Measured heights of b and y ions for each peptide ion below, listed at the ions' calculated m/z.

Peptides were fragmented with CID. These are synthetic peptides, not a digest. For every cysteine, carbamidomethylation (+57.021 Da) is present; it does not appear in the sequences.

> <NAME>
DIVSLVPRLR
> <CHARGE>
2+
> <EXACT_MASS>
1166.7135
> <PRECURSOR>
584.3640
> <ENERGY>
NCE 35
# mz	Rel. Int.	assignment
175.119	301	y1
229.118	1077	b2
288.203	239	y2
320.716	238	y5^2
328.187	426	b3
377.258	328	y6^2
415.219	482	b4
420.774	1141	y7^2
444.304	83	y3
470.309	2220	y8^2
497.308	30	b9^2
526.851	10000	y9^2
528.303	324	b5
541.357	3145	y4
627.371	147	b6
640.425	1188	y5
724.424	2	b7
753.509	537	y6
840.541	1508	y7
880.525	422	b8
939.610	379	y8
993.609	745	b9

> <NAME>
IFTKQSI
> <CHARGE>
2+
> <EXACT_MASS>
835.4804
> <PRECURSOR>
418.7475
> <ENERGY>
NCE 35
# mz	Rel. Int.	assignment
132.102	145	y1
219.134	165	y2
238.147	6	y4^2
261.160	3494	b2
288.671	30	y5^2
347.193	145	y3
353.200	178	b6^2
362.205	692	y6^2
362.207	692	b3
475.287	380	y4
490.302	62	b4
576.335	10000	y5
618.361	164	b5
705.393	729	b6
723.404	1230	y6

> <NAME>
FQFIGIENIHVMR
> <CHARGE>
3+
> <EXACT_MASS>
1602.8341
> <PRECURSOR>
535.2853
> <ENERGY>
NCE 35
# mz	Rel. Int.	assignment
153.583	1	y2^2
175.119	74	y1
203.118	9	y3^2
271.647	59	y4^2
276.134	2825	b2
306.159	252	y2
328.189	37	y5^2
385.211	291	y6^2
405.228	349	y3
423.203	1215	b3
449.732	390	y7^2
506.274	466	y8^2
534.785	6	y9^2
536.287	6	b4
542.287	732	y4
591.327	1915	y10^2
600.314	52	b10^2
649.848	33	b11^2
655.371	181	y5
664.861	10000	y11^2
706.392	89	b6
715.368	60	b12^2
728.890	403	y12^2
769.414	265	y6
835.435	33	b7
898.456	346	y7
949.478	34	b8
1011.540	17	y8
1062.562	10	b9
1068.562	149	y9
1181.646	1	y10

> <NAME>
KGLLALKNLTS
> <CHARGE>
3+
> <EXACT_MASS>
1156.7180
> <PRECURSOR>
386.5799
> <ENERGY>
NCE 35
# mz	Rel. Int.	assignment
150.108	5	b3^2
186.124	22	b2
207.098	180	y2
242.168	102	b5^2
298.710	261	b6^2
299.208	261	b3
320.182	125	y3
338.205	225	y6^2
362.758	115	b7^2
412.292	317	b4
419.779	47	b8^2
430.266	20	y8^2
434.225	38	y4
476.321	1567	b9^2
483.329	505	b5
486.808	77	y9^2
515.319	44	y10^2
526.845	10000	b10^2
562.320	279	y5
596.413	952	b6
675.404	73	y6
724.508	16	b7
746.441	16	y7

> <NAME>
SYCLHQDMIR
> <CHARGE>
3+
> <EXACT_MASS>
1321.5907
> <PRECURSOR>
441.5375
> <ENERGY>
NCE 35
# mz	Rel. Int.	assignment
175.119	30	y1
210.125	2	y3^2
251.103	793	b2
267.639	6	y4^2
288.203	57	y2
331.142	94	b5^2
331.668	94	y5^2
395.171	46	b6^2
400.198	553	y6^2
411.133	231	b3
419.243	85	y3
452.685	22	b7^2
456.740	942	y7^2
518.205	47	b8^2
524.217	29	b4
534.270	80	y4
536.755	10000	y8^2
574.747	24	b9^2
618.287	341	y9^2
661.276	47	b5
662.329	124	y5
789.335	2	b6
799.388	43	y6
912.472	1	y7
1035.402	2	b8

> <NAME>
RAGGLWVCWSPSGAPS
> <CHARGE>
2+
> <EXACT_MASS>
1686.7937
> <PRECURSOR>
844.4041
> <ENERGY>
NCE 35
# mz	Rel. Int.	assignment
274.140	139	y3
285.167	177	b3
331.161	75	y4
342.188	137	b4
418.193	90	y5
455.272	367	b5
515.246	2932	y6
587.285	191	b10^2
602.278	2260	y7
635.811	242	b11^2
641.352	991	b6
679.327	458	b12^2
707.838	698	b13^2
740.420	3506	b7
743.356	10000	b14^2
788.357	1028	y8
791.883	2047	b15^2
900.451	987	b8
948.388	1691	y9
1047.456	640	y10
1086.530	3396	b9
1173.562	3943	b10
1233.536	336	y11
1270.615	94	b11
1346.620	90	y12
1357.647	461	b12
1403.641	25	y13
1414.668	399	b13
1460.663	147	y14
1485.706	6924	b14
1531.700	55	y15

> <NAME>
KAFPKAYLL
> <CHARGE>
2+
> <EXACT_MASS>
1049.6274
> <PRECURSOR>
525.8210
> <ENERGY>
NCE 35
# mz	Rel. Int.	assignment
200.139	1543	b2
245.186	2123	y2
304.194	127	y5^2
322.200	88	b6^2
347.208	6709	b3
352.721	105	y6^2
403.732	865	b7^2
408.249	443	y3
426.255	989	y7^2
444.261	1158	b4
460.274	8931	b8^2
479.286	311	y4
572.355	2175	b5
607.381	918	y5
643.393	1699	b6
704.434	10000	y6
806.456	3306	b7
851.503	7056	y7
919.540	2330	b8
922.540	8789	y8

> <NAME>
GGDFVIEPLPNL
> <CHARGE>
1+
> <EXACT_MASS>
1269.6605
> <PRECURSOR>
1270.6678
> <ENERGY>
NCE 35
# mz	Rel. Int.	assignment
377.146	111	b4
456.282	184	y4
476.214	200	b5
553.334	7002	y5
589.298	329	b6
682.377	2065	y6
718.341	1506	b7
795.461	923	y7
815.393	610	b8
894.529	233	y8
928.477	10000	b9
1025.530	411	b10
1041.598	431	y9
1139.573	1906	b11
1156.625	429	y10
1213.646	155	y11